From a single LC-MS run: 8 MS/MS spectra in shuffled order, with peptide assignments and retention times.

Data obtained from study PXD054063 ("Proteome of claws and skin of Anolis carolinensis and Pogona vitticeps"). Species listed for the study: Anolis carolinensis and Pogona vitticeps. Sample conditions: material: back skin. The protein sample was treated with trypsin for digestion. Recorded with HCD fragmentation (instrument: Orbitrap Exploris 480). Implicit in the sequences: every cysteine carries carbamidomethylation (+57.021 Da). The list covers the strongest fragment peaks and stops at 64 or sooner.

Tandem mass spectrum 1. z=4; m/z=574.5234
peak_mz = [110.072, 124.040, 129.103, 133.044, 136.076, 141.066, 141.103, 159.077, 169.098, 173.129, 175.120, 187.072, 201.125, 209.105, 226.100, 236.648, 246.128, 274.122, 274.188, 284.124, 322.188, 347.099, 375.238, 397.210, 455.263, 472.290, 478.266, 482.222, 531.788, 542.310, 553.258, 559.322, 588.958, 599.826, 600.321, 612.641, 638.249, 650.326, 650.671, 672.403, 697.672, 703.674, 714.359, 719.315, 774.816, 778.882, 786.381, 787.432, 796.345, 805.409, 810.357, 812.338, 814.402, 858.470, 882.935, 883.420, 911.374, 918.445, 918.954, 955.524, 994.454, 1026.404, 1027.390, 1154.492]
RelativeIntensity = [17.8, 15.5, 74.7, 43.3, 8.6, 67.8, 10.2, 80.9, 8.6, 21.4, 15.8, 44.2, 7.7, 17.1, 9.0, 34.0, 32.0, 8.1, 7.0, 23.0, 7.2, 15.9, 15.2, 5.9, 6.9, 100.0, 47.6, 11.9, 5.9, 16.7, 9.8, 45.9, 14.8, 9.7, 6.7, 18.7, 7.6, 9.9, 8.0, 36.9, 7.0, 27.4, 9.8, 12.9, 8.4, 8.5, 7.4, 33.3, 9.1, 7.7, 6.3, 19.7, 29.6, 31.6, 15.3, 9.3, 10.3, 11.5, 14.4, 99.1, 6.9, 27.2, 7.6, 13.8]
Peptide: GECIAHAENDDKPADLSPTVR, probability 0.99
Assigned peaks: 472.290 -> y_4, 955.524 -> y_9, 159.077 -> a_2, 478.266 -> y_9^2, 559.322 -> y_5, 187.072 -> b_2, 133.044 -> imm C(cam), 672.403 -> y_6, 236.648 -> y_4^2, 787.432 -> y_7, 246.128 -> CI-CO internal, 858.470 -> y_8, 814.402 -> y_15^2, 703.674 -> y_19^3, 284.124 -> PAD internal, 173.129 -> LS-CO internal, 812.338 -> b_15^2, 612.641 -> y_17^3, 110.072 -> imm H, 209.105 -> AH internal, 542.310 -> y_10^2, 347.099 -> b_3, 175.120 -> y_1, 882.935 -> y_16^2, 375.238 -> y_3, 588.958 -> y_16^3, 918.954 -> y_17^2 iso1, 719.315 -> b_13^2, 482.222 -> CIAH internal, 918.445 -> y_17^2, 141.103 -> PA-CO internal, 650.326 -> y_18^3, 714.359 -> y_13^2, 599.826 -> y_11^2, 169.098 -> PA internal, 778.882 -> y_14^2, 274.122 -> CI internal, 201.125 -> LS internal, 322.188 -> IAH internal, 274.188 -> y_2, 455.263 -> y_4-NH3, 397.210 -> PADL internal
Retention time: 32.8 min

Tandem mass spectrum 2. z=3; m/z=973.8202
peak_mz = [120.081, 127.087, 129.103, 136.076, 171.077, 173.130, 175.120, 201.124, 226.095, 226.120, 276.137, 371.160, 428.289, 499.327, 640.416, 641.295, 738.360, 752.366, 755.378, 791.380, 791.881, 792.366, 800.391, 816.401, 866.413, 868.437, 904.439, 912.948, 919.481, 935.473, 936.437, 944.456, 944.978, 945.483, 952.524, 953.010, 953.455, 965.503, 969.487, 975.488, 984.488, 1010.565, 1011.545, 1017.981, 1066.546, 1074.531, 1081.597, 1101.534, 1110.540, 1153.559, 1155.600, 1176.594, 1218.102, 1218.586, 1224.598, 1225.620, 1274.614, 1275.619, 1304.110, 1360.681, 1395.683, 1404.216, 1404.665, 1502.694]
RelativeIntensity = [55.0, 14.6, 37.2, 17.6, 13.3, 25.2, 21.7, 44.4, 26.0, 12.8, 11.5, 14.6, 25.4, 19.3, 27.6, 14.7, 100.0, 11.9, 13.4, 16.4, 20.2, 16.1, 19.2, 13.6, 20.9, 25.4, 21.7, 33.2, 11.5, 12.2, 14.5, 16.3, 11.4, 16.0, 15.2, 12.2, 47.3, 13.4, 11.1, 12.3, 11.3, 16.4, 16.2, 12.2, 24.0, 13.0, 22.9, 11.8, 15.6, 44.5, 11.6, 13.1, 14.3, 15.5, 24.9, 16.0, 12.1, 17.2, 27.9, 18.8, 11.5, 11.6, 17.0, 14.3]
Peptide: ISLGDQSAIFQEKDYASLSQPGFFDR, probability 0.99
Assigned peaks: 738.360 -> y_6, 120.081 -> imm F, 953.455 -> y_8, 1153.559 -> y_10, 201.124 -> b_2, 868.437 -> b_9-NH3, 173.130 -> a_2, 1224.598 -> y_11, 1066.546 -> y_9, 175.120 -> y_1, 866.413 -> y_7, 136.076 -> imm Y, 944.456 -> y_16^2, 641.295 -> y_5, 936.437 -> y_8-NH3, 1502.694 -> y_13, 1074.531 -> y_18^2, 226.120 -> QP internal, 975.488 -> b_18-NH3^2, 1017.981 -> y_17^2, 1101.534 -> y_19-NH3^2, 276.137 -> FQ internal
Retention time: 90.7 min

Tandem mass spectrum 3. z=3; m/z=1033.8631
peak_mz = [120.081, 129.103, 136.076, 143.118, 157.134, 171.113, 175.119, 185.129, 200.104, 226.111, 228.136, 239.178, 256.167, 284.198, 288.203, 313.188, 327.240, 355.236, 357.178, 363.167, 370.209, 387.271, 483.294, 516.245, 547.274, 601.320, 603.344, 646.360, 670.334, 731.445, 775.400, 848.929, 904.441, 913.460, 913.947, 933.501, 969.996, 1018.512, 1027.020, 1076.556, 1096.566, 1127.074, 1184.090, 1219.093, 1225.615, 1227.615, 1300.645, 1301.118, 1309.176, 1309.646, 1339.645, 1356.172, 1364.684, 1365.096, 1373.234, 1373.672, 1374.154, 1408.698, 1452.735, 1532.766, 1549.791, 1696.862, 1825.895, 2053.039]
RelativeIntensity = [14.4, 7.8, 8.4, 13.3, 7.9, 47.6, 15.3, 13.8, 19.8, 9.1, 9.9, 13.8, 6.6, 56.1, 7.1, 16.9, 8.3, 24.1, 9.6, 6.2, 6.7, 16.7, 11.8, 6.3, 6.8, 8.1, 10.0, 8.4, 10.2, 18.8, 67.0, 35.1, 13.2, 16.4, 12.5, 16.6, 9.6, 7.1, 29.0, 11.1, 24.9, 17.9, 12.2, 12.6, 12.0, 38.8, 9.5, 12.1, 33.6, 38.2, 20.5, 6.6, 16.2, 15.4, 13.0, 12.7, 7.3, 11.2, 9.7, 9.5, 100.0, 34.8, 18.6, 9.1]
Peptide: VALAQYSNTVNLEFPLNEYSDKTDVIR, probability 0.99
Assigned peaks: 1549.791 -> y_13, 775.400 -> y_13^2, 284.198 -> b_3, 171.113 -> b_2, 1227.615 -> y_21^2, 848.929 -> y_14^2, 1696.862 -> y_14, 1027.020 -> y_17^2, 1096.566 -> y_9, 355.236 -> b_4, 1339.645 -> y_11, 200.104 -> AQ internal, 731.445 -> y_6, 1825.895 -> y_15, 1127.074 -> y_19^2, 313.188 -> LAQ internal, 387.271 -> y_3, 933.501 -> y_8, 913.460 -> y_15^2, 175.119 -> y_1, 120.081 -> imm F, 185.129 -> AL internal, 143.118 -> a_2, 904.441 -> y_15-H2O^2, 1219.093 -> y_21-NH3^2, 1184.090 -> y_20^2, 1225.615 -> y_10, 483.294 -> b_5, 1408.698 -> y_24^2, 1076.556 -> y_18^2, 670.334 -> y_11^2, 603.344 -> y_5, 228.136 -> NL internal, 1452.735 -> y_12, 357.178 -> NLE internal, 969.996 -> y_16^2, 1532.766 -> b_14-H2O, 1300.645 -> y_22-NH3^2, 2053.039 -> y_17, 646.360 -> b_6, 136.076 -> imm Y, 327.240 -> a_4, 157.134 -> AL-CO internal, 1018.512 -> y_17-NH3^2, 288.203 -> y_2, 256.167 -> ALA internal, 363.167 -> AQY internal
Retention time: 91.4 min

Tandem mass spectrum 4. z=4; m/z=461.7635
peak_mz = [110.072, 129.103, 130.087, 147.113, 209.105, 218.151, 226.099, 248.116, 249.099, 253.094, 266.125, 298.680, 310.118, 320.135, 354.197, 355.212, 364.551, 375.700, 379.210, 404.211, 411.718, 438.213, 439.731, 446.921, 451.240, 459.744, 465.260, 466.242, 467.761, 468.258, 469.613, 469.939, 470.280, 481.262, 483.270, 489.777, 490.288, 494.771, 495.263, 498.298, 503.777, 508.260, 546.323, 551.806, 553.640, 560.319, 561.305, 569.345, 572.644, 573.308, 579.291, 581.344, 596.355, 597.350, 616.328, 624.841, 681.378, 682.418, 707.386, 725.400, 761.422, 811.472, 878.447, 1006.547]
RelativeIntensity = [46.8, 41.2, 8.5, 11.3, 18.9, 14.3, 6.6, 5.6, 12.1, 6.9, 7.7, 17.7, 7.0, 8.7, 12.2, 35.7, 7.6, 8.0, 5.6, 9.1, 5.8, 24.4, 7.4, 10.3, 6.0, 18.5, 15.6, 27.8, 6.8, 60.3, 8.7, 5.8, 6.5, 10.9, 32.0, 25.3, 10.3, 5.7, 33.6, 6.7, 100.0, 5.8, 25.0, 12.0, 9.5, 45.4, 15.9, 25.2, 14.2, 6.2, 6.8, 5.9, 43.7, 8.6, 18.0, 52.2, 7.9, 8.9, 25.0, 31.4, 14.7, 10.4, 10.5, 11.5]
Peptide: KGHDLRLDAIEIQHAK, probability 0.99
Assigned peaks: 503.777 -> b_9^2, 468.258 -> b_8^2, 624.841 -> b_11^2, 110.072 -> imm H, 560.319 -> b_10^2, 596.355 -> y_5, 129.103 -> y_1-H2O, 355.212 -> y_3, 495.263 -> b_9-NH3^2, 483.270 -> y_4, 725.400 -> y_6, 466.242 -> y_4-NH3, 438.213 -> b_4, 209.105 -> HA internal, 459.744 -> b_8-NH3^2, 616.328 -> b_11-NH3^2, 298.680 -> y_5^2, 465.260 -> y_4-H2O, 761.422 -> y_13^2, 218.151 -> y_2, 572.644 -> y_15^3, 354.197 -> b_6^2, 551.806 -> b_10-NH3^2, 1006.547 -> b_9, 147.113 -> y_1, 553.640 -> y_14^3, 469.613 -> y_12^3, 130.087 -> y_1-NH3, 681.378 -> b_12^2, 266.125 -> QH internal, 310.118 -> GHD internal, 253.094 -> HD internal, 494.771 -> b_9-H2O^2, 379.210 -> IQH internal
Retention time: 37.0 min

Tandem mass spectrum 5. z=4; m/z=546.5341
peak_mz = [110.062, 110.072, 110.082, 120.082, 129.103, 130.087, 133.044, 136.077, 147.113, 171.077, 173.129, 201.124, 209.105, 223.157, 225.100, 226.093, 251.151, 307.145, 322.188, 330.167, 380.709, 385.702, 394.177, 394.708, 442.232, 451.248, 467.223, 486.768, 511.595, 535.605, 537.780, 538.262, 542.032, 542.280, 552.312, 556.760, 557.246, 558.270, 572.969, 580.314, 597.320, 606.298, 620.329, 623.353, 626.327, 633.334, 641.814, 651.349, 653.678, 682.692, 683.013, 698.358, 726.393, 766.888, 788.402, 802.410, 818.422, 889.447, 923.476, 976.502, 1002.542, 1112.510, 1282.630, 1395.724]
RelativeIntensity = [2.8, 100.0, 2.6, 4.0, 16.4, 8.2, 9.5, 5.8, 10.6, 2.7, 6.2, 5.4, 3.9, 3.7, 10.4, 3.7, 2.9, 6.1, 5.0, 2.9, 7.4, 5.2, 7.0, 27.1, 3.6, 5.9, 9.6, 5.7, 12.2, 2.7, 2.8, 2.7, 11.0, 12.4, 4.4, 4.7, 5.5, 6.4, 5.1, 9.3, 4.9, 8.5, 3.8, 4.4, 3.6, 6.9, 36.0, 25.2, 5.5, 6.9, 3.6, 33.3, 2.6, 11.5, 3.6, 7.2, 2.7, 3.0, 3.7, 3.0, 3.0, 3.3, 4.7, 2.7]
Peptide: HSLEIAHLAVNDRGIYSCK, probability 0.99
Assigned peaks: 110.072 -> imm H, 641.814 -> y_11^2, 698.358 -> y_12^2, 394.708 -> b_7^2, 651.349 -> b_6, 129.103 -> y_1-H2O, 542.280 -> precursor-NH3^4, 511.595 -> y_13^3, 766.888 -> y_13^2, 542.032 -> precursor-H2O^4, 147.113 -> y_1, 225.100 -> b_2, 467.223 -> b_4, 133.044 -> imm C(cam), 580.314 -> b_5, 606.298 -> y_10^2, 130.087 -> y_1-NH3, 802.410 -> y_14^2, 394.177 -> y_3, 633.334 -> b_6-H2O, 682.692 -> y_18^3, 173.129 -> SL-CO internal, 307.145 -> y_2, 451.248 -> b_8^2, 136.077 -> imm Y, 486.768 -> b_9^2, 653.678 -> y_17^3, 557.246 -> y_4, 201.124 -> SL internal, 385.702 -> b_7-H2O^2, 572.969 -> y_15^3, 322.188 -> IAH internal, 597.320 -> b_16^3, 556.760 -> y_9^2, 1282.630 -> y_11, 623.353 -> a_6, 552.312 -> a_5, 209.105 -> AH internal, 923.476 -> y_16^2, 223.157 -> HL-CO internal, 442.232 -> y_7^2, 788.402 -> b_7, 626.327 -> b_17^3, 1112.510 -> y_9, 330.167 -> SLE internal, 251.151 -> HL internal, 1395.724 -> y_12
Retention time: 50.3 min

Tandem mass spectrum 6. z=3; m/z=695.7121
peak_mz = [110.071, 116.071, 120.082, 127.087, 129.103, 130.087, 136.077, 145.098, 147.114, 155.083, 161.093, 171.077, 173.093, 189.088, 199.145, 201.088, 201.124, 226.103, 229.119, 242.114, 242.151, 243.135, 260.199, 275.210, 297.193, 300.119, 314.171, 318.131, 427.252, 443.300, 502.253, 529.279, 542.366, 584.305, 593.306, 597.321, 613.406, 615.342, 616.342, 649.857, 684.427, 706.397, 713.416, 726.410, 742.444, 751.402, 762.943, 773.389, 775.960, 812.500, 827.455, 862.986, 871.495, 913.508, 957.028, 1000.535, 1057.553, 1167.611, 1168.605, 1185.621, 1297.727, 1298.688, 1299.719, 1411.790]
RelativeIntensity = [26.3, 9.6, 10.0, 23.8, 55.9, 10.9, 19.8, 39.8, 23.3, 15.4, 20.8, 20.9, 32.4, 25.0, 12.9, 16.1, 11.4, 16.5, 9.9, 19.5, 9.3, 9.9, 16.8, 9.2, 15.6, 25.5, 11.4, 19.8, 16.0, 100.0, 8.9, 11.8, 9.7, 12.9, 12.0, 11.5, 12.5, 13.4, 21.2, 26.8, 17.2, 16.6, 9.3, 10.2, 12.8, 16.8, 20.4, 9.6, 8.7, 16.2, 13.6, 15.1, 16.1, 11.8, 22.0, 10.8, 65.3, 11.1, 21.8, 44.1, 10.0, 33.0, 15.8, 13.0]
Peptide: ATSTAELLIQGEEEAVPAKK, probability 0.99
Assigned peaks: 443.300 -> y_4, 1057.553 -> y_10, 129.103 -> y_1-H2O, 1185.621 -> y_11, 145.098 -> a_2, 1298.688 -> y_12, 173.093 -> b_2, 649.857 -> y_12^2, 189.088 -> TS internal, 147.114 -> y_1, 957.028 -> y_18^2, 1168.605 -> y_11-NH3, 171.077 -> TS-H2O internal, 161.093 -> TS-CO internal, 762.943 -> y_14^2, 242.114 -> b_3-H2O, 706.397 -> y_13^2, 201.088 -> AE internal, 871.495 -> y_8, 427.252 -> y_8-H2O^2, 297.193 -> PAK internal, 155.083 -> b_2-H2O, 862.986 -> y_16^2, 827.455 -> y_15^2, 1411.790 -> y_13, 584.305 -> y_11-H2O^2, 742.444 -> y_7, 613.406 -> y_6, 593.306 -> y_11^2, 529.279 -> y_10^2, 913.508 -> y_17^2, 314.171 -> AEL internal, 1167.611 -> y_11-H2O, 130.087 -> y_1-NH3, 1000.535 -> y_9, 243.135 -> EL internal, 542.366 -> y_5, 242.151 -> IQ internal, 275.210 -> y_2
Retention time: 67.0 min

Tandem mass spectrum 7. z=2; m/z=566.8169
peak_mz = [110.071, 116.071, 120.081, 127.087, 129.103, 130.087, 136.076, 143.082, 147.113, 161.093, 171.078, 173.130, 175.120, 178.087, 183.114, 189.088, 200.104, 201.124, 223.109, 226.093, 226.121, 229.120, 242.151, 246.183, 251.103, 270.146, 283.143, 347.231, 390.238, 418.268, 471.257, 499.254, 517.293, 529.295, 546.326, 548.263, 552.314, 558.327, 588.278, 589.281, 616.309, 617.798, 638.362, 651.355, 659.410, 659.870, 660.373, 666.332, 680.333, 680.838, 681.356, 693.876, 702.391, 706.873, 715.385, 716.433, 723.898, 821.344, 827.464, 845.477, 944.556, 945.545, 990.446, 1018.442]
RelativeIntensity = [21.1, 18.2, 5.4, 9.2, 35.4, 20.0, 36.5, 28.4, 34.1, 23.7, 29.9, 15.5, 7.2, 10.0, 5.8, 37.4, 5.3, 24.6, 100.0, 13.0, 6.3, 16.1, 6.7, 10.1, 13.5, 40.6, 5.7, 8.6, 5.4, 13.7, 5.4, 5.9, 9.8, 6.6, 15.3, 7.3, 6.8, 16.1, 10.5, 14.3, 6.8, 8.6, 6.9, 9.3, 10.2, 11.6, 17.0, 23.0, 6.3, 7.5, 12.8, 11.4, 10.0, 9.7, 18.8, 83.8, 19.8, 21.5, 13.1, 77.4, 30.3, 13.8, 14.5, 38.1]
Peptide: STVEGIQATVK, probability 0.99
Assigned peaks: 716.433 -> y_7, 845.477 -> y_8, 270.146 -> b_3-H2O, 189.088 -> b_2, 129.103 -> y_1-H2O, 147.113 -> y_1, 171.078 -> b_2-H2O, 161.093 -> a_2, 130.087 -> y_1-NH3, 546.326 -> y_5, 418.268 -> y_4, 827.464 -> y_8-H2O, 659.410 -> y_6, 246.183 -> y_2, 347.231 -> y_3, 529.295 -> y_5-NH3
Retention time: 34.9 min

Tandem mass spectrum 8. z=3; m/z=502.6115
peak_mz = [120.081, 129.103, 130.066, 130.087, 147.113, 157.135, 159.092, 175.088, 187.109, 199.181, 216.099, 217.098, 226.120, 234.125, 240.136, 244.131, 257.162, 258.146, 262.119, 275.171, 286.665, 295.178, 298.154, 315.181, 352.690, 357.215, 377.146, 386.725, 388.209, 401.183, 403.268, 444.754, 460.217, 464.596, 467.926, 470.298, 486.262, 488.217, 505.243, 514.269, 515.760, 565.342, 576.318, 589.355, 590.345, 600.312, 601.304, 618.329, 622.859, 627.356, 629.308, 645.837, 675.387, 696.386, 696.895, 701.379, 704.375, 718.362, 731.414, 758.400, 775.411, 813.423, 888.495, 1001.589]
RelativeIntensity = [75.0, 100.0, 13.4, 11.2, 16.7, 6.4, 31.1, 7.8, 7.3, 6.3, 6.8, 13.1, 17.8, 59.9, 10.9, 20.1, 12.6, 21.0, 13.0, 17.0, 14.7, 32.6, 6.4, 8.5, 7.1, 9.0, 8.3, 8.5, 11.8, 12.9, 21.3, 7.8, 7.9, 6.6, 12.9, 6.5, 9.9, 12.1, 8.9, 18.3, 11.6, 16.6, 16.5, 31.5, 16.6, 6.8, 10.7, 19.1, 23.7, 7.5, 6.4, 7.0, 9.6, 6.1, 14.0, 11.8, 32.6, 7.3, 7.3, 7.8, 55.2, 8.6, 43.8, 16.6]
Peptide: NFDKILADWKQK, probability 0.99
Assigned peaks: 129.103 -> y_1-H2O, 120.081 -> imm F, 234.125 -> a_2, 775.411 -> y_6, 888.495 -> y_7, 295.178 -> y_4^2, 704.375 -> y_5, 589.355 -> y_4, 159.092 -> imm W, 622.859 -> y_10^2, 403.268 -> y_3, 258.146 -> y_2-NH3, 244.131 -> DK internal, 618.329 -> b_5, 275.171 -> y_2, 147.113 -> y_1, 565.342 -> y_9^2, 1001.589 -> y_8, 286.665 -> y_4-NH3^2, 262.119 -> b_2, 257.162 -> y_2-H2O, 488.217 -> b_4-NH3, 388.209 -> y_6^2, 130.087 -> y_1-NH3, 601.304 -> b_5-NH3, 357.215 -> DKI internal, 505.243 -> b_4, 315.181 -> WK internal, 377.146 -> b_3, 444.754 -> y_7^2, 731.414 -> b_6, 352.690 -> y_5^2, 600.312 -> b_5-H2O, 464.596 -> y_11^3, 470.298 -> DKIL internal, 696.386 -> y_11^2
Retention time: 60.8 min